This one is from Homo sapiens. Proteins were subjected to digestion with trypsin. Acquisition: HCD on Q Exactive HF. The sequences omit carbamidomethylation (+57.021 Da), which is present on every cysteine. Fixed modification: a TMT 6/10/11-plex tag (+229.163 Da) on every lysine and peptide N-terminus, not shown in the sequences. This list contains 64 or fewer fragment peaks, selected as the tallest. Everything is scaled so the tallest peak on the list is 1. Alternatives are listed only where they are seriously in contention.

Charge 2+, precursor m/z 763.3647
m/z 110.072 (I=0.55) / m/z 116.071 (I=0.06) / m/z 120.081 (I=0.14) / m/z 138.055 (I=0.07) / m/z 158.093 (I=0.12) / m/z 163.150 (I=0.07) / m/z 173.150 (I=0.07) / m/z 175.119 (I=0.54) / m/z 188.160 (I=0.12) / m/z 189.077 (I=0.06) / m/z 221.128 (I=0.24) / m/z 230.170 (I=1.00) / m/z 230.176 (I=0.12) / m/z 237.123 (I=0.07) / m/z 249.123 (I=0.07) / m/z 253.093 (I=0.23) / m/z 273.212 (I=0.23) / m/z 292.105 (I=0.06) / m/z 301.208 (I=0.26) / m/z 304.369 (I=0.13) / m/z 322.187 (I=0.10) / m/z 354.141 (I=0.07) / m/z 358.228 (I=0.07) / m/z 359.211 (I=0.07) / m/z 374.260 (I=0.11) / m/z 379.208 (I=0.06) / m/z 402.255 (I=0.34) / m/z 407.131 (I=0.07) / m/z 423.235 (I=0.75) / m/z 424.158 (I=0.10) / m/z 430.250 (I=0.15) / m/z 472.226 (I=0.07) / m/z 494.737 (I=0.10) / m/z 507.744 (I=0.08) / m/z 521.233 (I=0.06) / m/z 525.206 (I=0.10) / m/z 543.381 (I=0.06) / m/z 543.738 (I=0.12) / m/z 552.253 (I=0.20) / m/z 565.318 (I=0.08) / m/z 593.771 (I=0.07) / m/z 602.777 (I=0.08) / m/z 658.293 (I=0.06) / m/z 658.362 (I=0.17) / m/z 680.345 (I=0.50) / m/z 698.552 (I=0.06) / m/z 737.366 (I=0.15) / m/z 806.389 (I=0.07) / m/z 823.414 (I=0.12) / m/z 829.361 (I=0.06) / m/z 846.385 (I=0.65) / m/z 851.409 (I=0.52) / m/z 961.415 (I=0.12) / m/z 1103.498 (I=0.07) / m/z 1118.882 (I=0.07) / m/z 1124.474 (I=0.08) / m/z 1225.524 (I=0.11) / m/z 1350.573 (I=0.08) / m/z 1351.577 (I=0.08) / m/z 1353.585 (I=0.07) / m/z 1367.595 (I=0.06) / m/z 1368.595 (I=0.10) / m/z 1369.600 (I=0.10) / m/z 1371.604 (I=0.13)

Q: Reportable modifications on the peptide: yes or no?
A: No, nothing to report.

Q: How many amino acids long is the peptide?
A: A total of 11 residues.

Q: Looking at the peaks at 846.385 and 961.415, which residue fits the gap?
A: The two peaks differ by 115.030; this matches aspartate (D), residue mass 115.027.

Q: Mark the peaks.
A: 110.072 (immonium H), 120.081 (immonium F), 158.093 (y_1-NH3+), 175.119 (y_1+), 221.128 (internal-TF-CO), 230.170 (whole tag), 249.123 (internal-TF), 253.093 (internal-HD), 273.212 (a_1+), 301.208 (b_1+), 322.187 (y_2+), 354.141 (internal-HDT), 374.260 (a_2+), 402.255 (b_2+), 423.235 (y_3+), 424.158 (internal-DGNH), 494.737 (b_7++), 521.233 (y_4-NH3+), 543.738 (b_8-NH3++), 552.253 (b_8++), 565.318 (b_3+), 593.771 (b_9-H2O++), 602.777 (b_9++), 658.293 (y_5-NH3+), 680.345 (b_4+), 737.366 (b_5+), 823.414 (a_6+), 829.361 (y_7-NH3+), 846.385 (y_7+), 851.409 (b_6+), 961.415 (y_8+), 1103.498 (b_8+), 1124.474 (y_9+), 1225.524 (y_10+)

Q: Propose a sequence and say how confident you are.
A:
1) ATYDGNHDTFR (confident, 99%)